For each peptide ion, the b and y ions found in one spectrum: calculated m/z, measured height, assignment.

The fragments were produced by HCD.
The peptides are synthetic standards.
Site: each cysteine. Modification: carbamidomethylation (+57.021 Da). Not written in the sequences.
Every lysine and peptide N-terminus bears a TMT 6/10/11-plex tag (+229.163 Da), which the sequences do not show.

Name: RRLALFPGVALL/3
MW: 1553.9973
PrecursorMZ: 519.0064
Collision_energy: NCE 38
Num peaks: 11
132.1019 15 y1
245.1860 14 y2
420.2925 2 b5^2
493.8267 10 b6^2
542.3531 3 b7^2
570.8638 92 b8^2
620.3980 95 b9^2
655.9166 100 b10^2
712.4586 8 b11^2
986.6461 1 b6
1140.7203 1 b8

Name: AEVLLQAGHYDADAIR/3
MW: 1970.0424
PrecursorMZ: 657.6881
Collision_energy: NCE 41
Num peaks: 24
175.1190 32 y1
288.2030 3 y2
301.2073 11 b1
359.2401 45 y3
430.2499 51 b2
474.2671 5 y4
480.7303 6 y8^2
529.3184 83 b3
545.3042 38 y5
574.8349 2 b9^2
642.4024 100 b4
660.3311 21 y6
713.8801 3 b11^2
755.4865 35 b5
806.9120 3 b13^2
823.3945 36 y7
883.5450 15 b6
954.5822 6 b7
960.4534 6 y8
1011.6036 10 b8
1017.4749 12 y9
1088.5120 11 y10
1216.5706 3 y11
1329.6545 2 y12

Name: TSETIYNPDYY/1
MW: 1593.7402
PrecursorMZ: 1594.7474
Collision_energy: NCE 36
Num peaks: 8
331.2179 11 b1
345.1445 2 y2
418.2499 10 b2
547.2925 48 b3
648.3402 100 b4
761.4243 41 b5
924.4876 19 b6
1038.5305 17 b7

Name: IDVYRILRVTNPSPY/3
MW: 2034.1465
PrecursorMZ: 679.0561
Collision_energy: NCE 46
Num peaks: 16
182.0812 4 y1
279.1339 100 y2
343.2543 22 b1
366.1660 4 y3
438.7607 16 b5^2
458.2812 82 b2
495.3027 8 b6^2
551.8447 10 b7^2
557.3496 28 b3
629.8953 4 b8^2
720.4130 9 b4
729.9533 7 b10^2
786.9748 6 b11^2
789.4435 4 y13^2
835.5012 4 b12^2
1046.5629 2 y9

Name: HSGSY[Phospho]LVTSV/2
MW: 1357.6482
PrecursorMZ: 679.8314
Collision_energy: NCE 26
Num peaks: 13
205.1183 19 y2
306.1660 20 y3
367.2291 2 b1
421.1758 36 b5^2
477.7178 100 b6^2
527.2520 55 b7^2
577.7759 30 b8^2
598.3146 3 b4
621.2919 10 b9^2
841.3443 5 b5
954.4283 18 b6
1053.4968 32 b7
1154.5444 5 b8

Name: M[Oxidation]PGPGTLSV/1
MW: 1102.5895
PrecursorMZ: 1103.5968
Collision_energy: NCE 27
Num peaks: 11
377.2056 32 b1
474.2584 2 b2
531.2798 8 b3
573.3243 8 y6
628.3326 2 b4
630.3457 2 y7
685.3541 2 b5
727.3985 100 y8
786.4017 6 b6
899.4858 11 b7
986.5178 6 b8

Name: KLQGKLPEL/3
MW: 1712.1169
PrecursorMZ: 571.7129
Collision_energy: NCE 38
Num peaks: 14
261.1445 4 y2
294.2177 43 b1^2
350.7597 43 b2^2
358.1973 100 y3
414.7890 74 b3^2
471.2813 9 y4
587.4281 35 b1
621.9287 70 b5^2
678.4707 52 b6^2
700.5121 4 b2
828.5392 17 y5
885.5607 43 y6
1013.6193 17 y7
1126.7034 17 y8

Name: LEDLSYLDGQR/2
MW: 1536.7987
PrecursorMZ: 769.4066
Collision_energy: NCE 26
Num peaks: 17
175.1190 14 y1
343.2543 20 b1
360.1990 100 y3
472.2969 10 b2
475.2259 2 y4
587.3238 41 b3
700.4079 6 b4
751.3734 3 y6
787.4399 9 b5
838.4053 5 y7
950.5032 8 b6
951.4894 35 y8
1063.5873 8 b7
1066.5164 8 y9
1178.6143 58 b8
1235.6357 2 b9
1363.6943 7 b10

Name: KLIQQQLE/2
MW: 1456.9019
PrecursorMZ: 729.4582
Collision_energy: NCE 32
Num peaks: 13
148.0604 5 y1
261.1445 5 y2
389.2031 1 y3
471.3311 27 b4^2
535.3604 51 b5^2
587.4281 11 b1
599.3896 100 b6^2
655.9316 27 b7^2
700.5121 10 b2
813.5963 10 b3
941.6548 10 b4
1069.7134 6 b5
1197.7720 2 b6